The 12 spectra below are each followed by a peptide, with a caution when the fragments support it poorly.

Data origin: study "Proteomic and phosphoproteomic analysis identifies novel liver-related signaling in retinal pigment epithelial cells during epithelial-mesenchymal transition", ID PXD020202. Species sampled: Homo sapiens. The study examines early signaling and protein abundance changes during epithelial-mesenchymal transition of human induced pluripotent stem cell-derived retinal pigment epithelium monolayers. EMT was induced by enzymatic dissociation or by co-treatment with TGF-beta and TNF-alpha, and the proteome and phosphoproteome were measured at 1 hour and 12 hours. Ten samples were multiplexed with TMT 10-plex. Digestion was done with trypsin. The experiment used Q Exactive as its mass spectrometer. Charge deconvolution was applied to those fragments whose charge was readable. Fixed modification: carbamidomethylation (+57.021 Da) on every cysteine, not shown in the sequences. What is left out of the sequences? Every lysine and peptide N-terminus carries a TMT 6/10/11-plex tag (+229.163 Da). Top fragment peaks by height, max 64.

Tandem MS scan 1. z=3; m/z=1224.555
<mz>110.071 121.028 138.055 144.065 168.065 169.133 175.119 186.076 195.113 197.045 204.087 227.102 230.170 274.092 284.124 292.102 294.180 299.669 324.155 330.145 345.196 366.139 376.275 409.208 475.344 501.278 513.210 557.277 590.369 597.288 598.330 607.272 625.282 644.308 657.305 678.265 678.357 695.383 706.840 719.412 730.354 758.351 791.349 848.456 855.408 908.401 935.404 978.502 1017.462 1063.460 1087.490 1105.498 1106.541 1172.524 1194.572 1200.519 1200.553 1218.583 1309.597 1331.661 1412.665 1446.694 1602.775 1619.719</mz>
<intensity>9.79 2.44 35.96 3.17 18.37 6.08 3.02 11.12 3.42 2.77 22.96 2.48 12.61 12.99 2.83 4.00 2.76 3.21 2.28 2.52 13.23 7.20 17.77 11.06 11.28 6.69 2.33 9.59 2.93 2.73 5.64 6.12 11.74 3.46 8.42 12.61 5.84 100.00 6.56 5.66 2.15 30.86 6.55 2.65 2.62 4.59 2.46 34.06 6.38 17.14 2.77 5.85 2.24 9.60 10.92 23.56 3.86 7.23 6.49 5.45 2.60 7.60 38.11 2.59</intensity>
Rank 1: DPDSNPYSLLDTS[Phospho]EPEPPVDSEPGEPPPASAR (65%) / DPDSNPYSLLDT[Phospho]SEPEPPVDSEPGEPPPASAR (30%)
Peaks accounted for for the leading candidate: y1 = 175.119 | internal PP = 195.113 | internal EP = 227.102 | intact tag = 230.170 | internal EPG = 284.124 | internal PPV = 294.180 | y6++ = 299.669 | internal PEP = 324.155 | b1 = 345.196 | internal PPVD = 409.208 | y5 = 501.278 | b3 = 557.277 | y6 = 598.330 | internal PPVDSE = 625.282 | b4 = 644.308 | y7-NH3 = 678.357 | y7 = 695.383 | a5 = 730.354 | b5 = 758.351 | b6 = 855.408 | y10 = 978.502 | b8-H2O = 1087.490 | b8 = 1105.498 | y12 = 1194.572 | b9 = 1218.583 | y13 = 1309.597 | b10 = 1331.661 | b11 = 1446.694 | y16 = 1602.775

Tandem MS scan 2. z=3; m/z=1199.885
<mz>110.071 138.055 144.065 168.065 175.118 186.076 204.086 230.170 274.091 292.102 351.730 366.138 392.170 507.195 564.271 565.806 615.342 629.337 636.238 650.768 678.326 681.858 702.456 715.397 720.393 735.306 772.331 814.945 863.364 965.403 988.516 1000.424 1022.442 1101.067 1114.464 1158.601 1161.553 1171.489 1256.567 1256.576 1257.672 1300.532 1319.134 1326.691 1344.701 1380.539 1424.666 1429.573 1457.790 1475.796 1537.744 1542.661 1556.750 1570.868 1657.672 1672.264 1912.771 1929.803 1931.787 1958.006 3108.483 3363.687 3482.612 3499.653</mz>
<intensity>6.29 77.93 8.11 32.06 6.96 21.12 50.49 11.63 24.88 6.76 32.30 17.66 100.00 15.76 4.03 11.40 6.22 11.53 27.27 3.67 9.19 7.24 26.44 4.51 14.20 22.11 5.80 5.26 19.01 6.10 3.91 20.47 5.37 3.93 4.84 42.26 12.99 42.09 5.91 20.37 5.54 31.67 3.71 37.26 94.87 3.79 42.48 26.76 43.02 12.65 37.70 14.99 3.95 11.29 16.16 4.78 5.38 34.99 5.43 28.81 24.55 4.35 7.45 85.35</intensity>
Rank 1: KDS[Phospho]EEEVSLLGSQDIEEGNHQVEDGCR (99%)
Modifications: phosphorylation on S3; Calculated monoisotopic mass: 3596.6344 Da; Bond coverage: 18 of 26; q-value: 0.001
Peaks accounted for: immonium H = 110.071 | y1 = 175.118 | intact tag = 230.170 | b2++ = 351.730 | y3 = 392.170 | y4 = 507.195 | b5++ = 564.271 | b7-H3PO4++ = 629.337 | y5 = 636.238 | y11++ = 650.768 | b7++ = 678.326 | b2 = 702.456 | y6 = 735.306 | y7 = 863.364 | y17++ = 965.403 | y8 = 1000.424 | y9 = 1114.464 | b6-H3PO4 = 1158.601 | y10 = 1171.489 | b6 = 1256.576 | b7-H3PO4 = 1257.672 | y11 = 1300.532 | b8-H3PO4 = 1344.701 | b8-H2O = 1424.666 | y12 = 1429.573 | b9-H3PO4 = 1457.790 | b9-H2O = 1537.744 | y13 = 1542.661 | b10-H3PO4 = 1570.868 | y14 = 1657.672 | y17-NH3 = 1912.771 | y17 = 1929.803 | b14-H3PO4 = 1958.006 | b24-H3PO4 = 3108.483

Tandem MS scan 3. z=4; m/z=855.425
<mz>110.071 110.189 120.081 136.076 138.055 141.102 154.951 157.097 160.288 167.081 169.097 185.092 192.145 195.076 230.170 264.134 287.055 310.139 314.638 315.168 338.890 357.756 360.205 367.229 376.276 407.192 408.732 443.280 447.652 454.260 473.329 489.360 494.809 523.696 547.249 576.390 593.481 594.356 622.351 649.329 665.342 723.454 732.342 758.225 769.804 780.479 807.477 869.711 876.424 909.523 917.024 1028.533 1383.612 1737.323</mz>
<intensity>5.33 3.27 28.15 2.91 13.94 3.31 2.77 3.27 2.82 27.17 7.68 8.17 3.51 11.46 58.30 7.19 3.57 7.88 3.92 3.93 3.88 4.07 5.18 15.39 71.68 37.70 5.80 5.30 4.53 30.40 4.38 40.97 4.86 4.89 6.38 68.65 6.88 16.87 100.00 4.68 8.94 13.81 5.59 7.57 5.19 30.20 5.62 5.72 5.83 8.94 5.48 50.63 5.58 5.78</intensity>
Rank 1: HSPAPPPDPGFPAPSPPPADS[Phospho]PSEGFSLK (45%) / HSPAPPPDPGFPAPS[Phospho]PPPADSPSEGFSLK (35%) / HSPAPPPDPGFPAPSPPPADSPS[Phospho]EGFSLK (5%)
Peaks accounted for for the leading candidate: immonium H = 110.071 | immonium F = 120.081 | internal PA-CO = 141.102 | internal SP-CO = 157.097 | internal SP-H2O = 167.081 | internal PA = 169.097 | internal SP = 185.092 | intact tag = 230.170 | internal PPD = 310.139 | b5++ = 360.205 | b1 = 367.229 | y1 = 376.276 | internal PPPD = 407.192 | b6++ = 408.732 | b2 = 454.260 | y2 = 489.360 | y3 = 576.390 | a4 = 594.356 | b4 = 622.351 | b11++ = 665.342 | y4 = 723.454 | y5 = 780.479 | y6 = 909.523 | b8 = 1028.533

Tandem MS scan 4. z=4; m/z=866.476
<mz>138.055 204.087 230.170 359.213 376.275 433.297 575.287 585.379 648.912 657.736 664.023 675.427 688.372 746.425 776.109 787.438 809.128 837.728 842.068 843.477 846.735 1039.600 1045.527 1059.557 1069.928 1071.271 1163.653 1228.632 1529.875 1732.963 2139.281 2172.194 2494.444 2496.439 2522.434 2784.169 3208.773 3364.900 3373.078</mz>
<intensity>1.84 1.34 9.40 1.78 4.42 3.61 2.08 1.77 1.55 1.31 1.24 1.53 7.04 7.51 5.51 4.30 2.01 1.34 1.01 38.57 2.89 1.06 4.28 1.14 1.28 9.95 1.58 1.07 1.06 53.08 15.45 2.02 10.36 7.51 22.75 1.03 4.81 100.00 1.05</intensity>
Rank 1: EESLVEELS[Phospho]PASEKKPVPPSEGK (80%) / EESLVEELSPAS[Phospho]EKKPVPPSEGK (20%)
Peaks accounted for for the leading candidate: intact tag = 230.170 | b1 = 359.213 | y1 = 376.275 | y2 = 433.297 | b3 = 575.287 | y10+++ = 585.379 | b4 = 688.372 | y5 = 746.425 | b5 = 787.438 | y6 = 843.477 | y8 = 1039.600 | b7 = 1045.527 | b15-H3PO4++ = 1163.653 | b17-H3PO4 = 2522.434

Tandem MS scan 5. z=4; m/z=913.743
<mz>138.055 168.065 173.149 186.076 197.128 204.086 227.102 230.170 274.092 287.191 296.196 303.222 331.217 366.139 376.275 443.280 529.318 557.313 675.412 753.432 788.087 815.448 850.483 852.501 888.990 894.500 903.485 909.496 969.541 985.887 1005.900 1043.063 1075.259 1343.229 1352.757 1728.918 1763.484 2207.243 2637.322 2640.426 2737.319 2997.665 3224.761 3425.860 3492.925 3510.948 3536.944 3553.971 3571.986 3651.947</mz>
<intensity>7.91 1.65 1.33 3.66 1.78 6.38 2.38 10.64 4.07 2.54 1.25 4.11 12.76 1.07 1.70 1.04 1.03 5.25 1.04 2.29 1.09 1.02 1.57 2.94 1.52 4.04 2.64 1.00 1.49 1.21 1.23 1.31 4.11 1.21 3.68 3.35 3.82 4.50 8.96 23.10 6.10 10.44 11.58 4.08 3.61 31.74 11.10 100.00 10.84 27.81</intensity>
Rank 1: TPEPVVPTAPELRPSTSTDRPVT[Phospho]PKPTSR (50%) / TPEPVVPTAPELRPSTSTDRPVTPKPTS[Phospho]R (20%) / TPEPVVPTAPELRPSTSTDRPVTPKPT[Phospho]SR (15%)
Peaks accounted for for the leading candidate: intact tag = 230.170 | a1 = 303.222 | b1 = 331.217 | a3 = 529.318 | b3 = 557.313 | y10-H3PO4++ = 675.412 | b5 = 753.432 | b6 = 852.501 | prec-NH3++++ = 909.496 | y16-H3PO4++ = 969.541 | y18-H3PO4 = 2207.243 | b23-H3PO4 = 2640.426 | y26-H3PO4 = 2997.665 | prec = 3651.947

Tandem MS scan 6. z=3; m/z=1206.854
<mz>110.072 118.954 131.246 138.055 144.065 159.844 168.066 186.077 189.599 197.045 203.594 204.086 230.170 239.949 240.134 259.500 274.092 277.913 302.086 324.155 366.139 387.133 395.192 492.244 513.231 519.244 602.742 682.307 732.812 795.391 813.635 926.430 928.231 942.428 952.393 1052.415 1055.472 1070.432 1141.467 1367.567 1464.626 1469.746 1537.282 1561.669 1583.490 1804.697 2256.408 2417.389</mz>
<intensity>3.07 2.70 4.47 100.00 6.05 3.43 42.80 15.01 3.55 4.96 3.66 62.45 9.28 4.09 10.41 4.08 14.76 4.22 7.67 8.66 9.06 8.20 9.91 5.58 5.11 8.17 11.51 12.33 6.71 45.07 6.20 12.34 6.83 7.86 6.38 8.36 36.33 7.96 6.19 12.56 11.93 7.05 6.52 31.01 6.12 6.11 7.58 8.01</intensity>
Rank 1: CEYLM[Oxidation]ELM[Oxidation]TPAACPEPPPEAPTEDDHDEL (75%) / CEYLMELM[Oxidation]TP[Oxidation]AACPEPPPEAPTEDDHDEL (5%) / CEYLMELM[Oxidation]TPAACP[Oxidation]EPPPEAPTEDDHDEL (5%)
Peaks accounted for for the leading candidate: immonium H = 110.072 | intact tag = 230.170 | internal PAA = 240.134 | internal PEP = 324.155 | internal CPE = 387.133 | internal PPEA = 395.192 | internal PPPEA = 492.244 | y4 = 513.231 | b2 = 519.244 | b3 = 682.307 | y13++ = 732.812 | b4 = 795.391 | b5 = 942.428 | y9-H2O = 1052.415 | y9 = 1070.432 | y10 = 1141.467 | y12 = 1367.567 | y13 = 1464.626 | y14 = 1561.669

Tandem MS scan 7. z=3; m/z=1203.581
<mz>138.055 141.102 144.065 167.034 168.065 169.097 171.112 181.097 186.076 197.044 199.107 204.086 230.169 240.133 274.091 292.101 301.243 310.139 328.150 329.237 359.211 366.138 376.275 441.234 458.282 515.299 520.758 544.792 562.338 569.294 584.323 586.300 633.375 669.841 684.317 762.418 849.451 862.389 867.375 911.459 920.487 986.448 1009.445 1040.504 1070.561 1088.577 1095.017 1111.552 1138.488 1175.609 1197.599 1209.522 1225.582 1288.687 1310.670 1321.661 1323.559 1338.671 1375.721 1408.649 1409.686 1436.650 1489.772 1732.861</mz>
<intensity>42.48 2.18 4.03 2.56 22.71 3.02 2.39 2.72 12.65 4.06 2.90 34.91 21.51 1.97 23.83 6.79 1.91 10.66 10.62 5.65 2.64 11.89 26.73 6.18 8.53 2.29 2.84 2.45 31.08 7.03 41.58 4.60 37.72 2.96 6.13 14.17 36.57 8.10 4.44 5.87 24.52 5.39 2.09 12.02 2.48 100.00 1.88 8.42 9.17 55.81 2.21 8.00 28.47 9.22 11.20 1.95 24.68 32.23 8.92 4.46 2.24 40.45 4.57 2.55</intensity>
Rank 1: VEGS[Phospho]PTEEANLPTELQDNSLSPAASEAGEK (99%)
Modifications: phosphorylation on S4; Calculated monoisotopic mass: 3607.7184 Da; Bond coverage: 20 of 29
Peaks accounted for: internal PA-CO = 141.102 | internal PA = 169.097 | internal PT-CO = 171.112 | internal PT-H2O = 181.097 | internal PT = 199.107 | intact tag = 230.169 | internal PAA = 240.133 | a1 = 301.243 | internal PTE-H2O = 310.139 | internal PTE = 328.150 | b1 = 329.237 | y1 = 376.275 | internal LPTE = 441.234 | b2 = 458.282 | b3 = 515.299 | y9++ = 544.792 | y3 = 562.338 | internal PTELQ = 569.294 | b4-H3PO4 = 584.323 | y4 = 633.375 | internal PTELQD = 684.317 | y5 = 762.418 | y6 = 849.451 | b6-H2O = 862.389 | b7-H3PO4 = 911.459 | y7 = 920.487 | b7 = 1009.445 | b8-H3PO4 = 1040.504 | y9-H2O = 1070.561 | y9 = 1088.577 | b9-H3PO4 = 1111.552 | b8 = 1138.488 | y10 = 1175.609 | b9 = 1209.522 | b10-H3PO4 = 1225.582 | y11 = 1288.687 | b10 = 1323.559 | b11-H3PO4 = 1338.671 | y12 = 1375.721 | a11 = 1408.649 | b11 = 1436.650 | y13 = 1489.772 | y15 = 1732.861

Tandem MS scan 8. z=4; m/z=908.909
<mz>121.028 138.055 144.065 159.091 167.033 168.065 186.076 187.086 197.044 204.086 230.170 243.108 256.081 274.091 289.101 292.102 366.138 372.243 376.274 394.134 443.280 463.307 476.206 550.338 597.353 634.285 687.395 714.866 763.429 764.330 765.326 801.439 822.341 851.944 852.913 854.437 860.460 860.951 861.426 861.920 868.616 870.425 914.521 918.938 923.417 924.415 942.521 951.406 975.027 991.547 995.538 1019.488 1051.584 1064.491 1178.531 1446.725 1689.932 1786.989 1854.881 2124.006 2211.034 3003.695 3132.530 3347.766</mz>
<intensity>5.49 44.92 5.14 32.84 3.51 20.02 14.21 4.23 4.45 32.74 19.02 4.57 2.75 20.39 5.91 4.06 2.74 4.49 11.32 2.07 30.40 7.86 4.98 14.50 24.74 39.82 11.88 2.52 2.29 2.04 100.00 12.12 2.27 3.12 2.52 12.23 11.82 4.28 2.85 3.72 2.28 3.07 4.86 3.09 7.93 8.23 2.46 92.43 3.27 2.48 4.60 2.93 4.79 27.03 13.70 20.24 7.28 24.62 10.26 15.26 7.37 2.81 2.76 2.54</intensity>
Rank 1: SDSDMWINQSSSLDS[Phospho]STSSQEHLNHSSK (30%) / SDSDMWINQSSSLDSS[Phospho]TSSQEHLNHSSK (25%) / SDSDMWINQSSSLDSSTS[Phospho]SQEHLNHSSK (15%) / SDSDMWINQSSSLDSST[Phospho]SSQEHLNHSSK (15%)
Peaks accounted for for the leading candidate: immonium W = 159.091 | intact tag = 230.170 | internal NQ = 243.108 | y1 = 376.274 | y2 = 463.307 | y3 = 550.338 | b4 = 634.285 | y4 = 687.395 | b5 = 765.326 | y5 = 801.439 | y14-H3PO4++ = 870.425 | y6 = 914.521 | b6 = 951.406 | y7 = 1051.584 | b7 = 1064.491 | b8 = 1178.531 | y15-H3PO4 = 1854.881

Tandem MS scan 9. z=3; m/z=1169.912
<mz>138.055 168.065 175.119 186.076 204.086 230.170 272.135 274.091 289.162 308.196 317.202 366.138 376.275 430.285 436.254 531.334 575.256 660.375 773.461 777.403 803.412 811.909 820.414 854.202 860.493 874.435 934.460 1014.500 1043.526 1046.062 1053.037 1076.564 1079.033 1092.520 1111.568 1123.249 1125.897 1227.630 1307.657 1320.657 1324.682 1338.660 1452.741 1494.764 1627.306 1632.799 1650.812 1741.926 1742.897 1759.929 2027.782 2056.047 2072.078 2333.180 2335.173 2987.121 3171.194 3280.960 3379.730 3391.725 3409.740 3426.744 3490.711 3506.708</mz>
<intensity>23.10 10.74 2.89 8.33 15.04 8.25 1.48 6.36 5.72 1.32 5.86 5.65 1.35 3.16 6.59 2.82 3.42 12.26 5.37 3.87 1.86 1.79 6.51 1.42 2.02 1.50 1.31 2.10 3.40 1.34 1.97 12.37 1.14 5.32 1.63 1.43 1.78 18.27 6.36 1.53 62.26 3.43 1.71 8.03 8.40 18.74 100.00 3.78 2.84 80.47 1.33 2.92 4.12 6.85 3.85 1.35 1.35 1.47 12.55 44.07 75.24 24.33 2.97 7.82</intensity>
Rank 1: SLTEISTDFDRSS[Phospho]PPLQPPPVNSLTTENR (90%) / SLTEISTDFDRS[Phospho]SPPLQPPPVNSLTTENR (10%)
Modifications: phosphorylation on S13; Calculated monoisotopic mass: 3506.7133 Da; Bond coverage: 17 of 28
Peaks accounted for for the leading candidate: y1 = 175.119 | intact tag = 230.170 | y2-NH3 = 272.135 | y2 = 289.162 | internal PPL = 308.196 | b1 = 317.202 | b2 = 430.285 | internal PPLQ = 436.254 | b3 = 531.334 | b4 = 660.375 | b5 = 773.461 | y7 = 820.414 | b6 = 860.493 | b14-H3PO4++ = 874.435 | y8 = 934.460 | b17-H3PO4++ = 1043.526 | b8 = 1076.564 | b17++ = 1092.520 | y11 = 1227.630 | y12-NH3 = 1307.657 | b10-H2O = 1320.657 | y12 = 1324.682 | b10 = 1338.660 | y13 = 1452.741 | b11 = 1494.764 | b13-H3PO4 = 1650.812 | y16-H2O = 1741.926 | y16-NH3 = 1742.897 | y16 = 1759.929 | y19-H3PO4 = 2072.078

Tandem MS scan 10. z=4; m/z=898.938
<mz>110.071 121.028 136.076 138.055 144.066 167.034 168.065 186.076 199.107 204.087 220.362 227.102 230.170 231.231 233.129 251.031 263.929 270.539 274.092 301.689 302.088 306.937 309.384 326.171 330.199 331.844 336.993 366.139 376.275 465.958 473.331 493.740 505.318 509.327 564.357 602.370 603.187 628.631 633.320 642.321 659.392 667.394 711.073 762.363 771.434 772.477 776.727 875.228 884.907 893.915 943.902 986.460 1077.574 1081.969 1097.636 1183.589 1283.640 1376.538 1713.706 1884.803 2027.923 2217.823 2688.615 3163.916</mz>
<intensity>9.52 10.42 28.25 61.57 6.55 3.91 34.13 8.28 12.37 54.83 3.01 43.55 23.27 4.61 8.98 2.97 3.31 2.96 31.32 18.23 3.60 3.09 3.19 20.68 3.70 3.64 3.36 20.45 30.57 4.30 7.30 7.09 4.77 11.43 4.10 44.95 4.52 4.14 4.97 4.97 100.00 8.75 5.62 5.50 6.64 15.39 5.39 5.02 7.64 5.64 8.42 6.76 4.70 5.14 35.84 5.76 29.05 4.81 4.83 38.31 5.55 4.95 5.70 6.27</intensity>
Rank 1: ETTSHNSLTT[Phospho]PCYTPYYVAPEVLGPEK (50%) / ETTSHNSLT[Phospho]TPCYTPYYVAPEVLGPEK (25%) / ETTSHNSLTTPCY[Phospho]TPYYVAPEVLGPEK (5%)
Peaks accounted for for the leading candidate: immonium H = 110.071 | immonium Y = 136.076 | internal TP = 199.107 | internal PE = 227.102 | intact tag = 230.170 | y3++ = 301.689 | internal PEV = 326.171 | y4++ = 330.199 | y1 = 376.275 | b7++ = 493.740 | y2 = 505.318 | y3 = 602.370 | b10-H3PO4++ = 642.321 | y4 = 659.392 | y5 = 772.477 | b16++ = 1081.969 | y8 = 1097.636 | b10-H3PO4 = 1283.640 | b14-H2O = 1884.803

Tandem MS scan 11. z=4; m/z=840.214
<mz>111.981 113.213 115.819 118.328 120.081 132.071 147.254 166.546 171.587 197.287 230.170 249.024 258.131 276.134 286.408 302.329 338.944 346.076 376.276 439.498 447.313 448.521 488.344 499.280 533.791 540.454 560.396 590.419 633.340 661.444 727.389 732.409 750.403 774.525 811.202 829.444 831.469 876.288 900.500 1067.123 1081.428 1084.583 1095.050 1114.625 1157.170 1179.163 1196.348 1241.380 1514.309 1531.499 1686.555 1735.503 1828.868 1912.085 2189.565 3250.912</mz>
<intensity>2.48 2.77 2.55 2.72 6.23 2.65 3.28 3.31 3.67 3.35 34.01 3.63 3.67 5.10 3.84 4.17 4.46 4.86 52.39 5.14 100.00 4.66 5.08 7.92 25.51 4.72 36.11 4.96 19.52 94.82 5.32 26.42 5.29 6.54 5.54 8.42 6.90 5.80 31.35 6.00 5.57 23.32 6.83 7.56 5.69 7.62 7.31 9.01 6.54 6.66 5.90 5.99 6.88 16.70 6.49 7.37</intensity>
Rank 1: NTSTVVS[Phospho]PSLLEKDPAFQMITIAK (90%)
Modifications: phosphorylation on S7; Calculated monoisotopic mass: 3356.8275 Da; Bond coverage: 8 of 23; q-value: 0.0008
Peaks accounted for: immonium F = 120.081 | intact tag = 230.170 | internal FQ = 276.134 | y1 = 376.276 | y2 = 447.313 | y3 = 560.396 | b4 = 633.340 | y4 = 661.444 | b5 = 732.409 | y5 = 774.525 | b6 = 831.469 | b7-H3PO4 = 900.500 | b9-H3PO4 = 1084.583 | b14-H3PO4 = 1912.085

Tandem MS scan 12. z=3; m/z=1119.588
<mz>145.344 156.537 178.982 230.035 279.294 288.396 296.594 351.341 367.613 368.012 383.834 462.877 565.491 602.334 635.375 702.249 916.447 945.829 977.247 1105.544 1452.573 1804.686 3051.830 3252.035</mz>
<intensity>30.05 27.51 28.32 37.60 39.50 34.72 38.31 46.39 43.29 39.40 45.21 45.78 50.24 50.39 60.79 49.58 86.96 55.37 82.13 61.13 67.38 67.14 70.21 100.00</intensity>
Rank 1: SVADGQESTPPTPAPTSGIVGALMEVMQK (60%)
Peaks accounted for: b4 = 602.334 | y3 = 635.375 | b7 = 916.447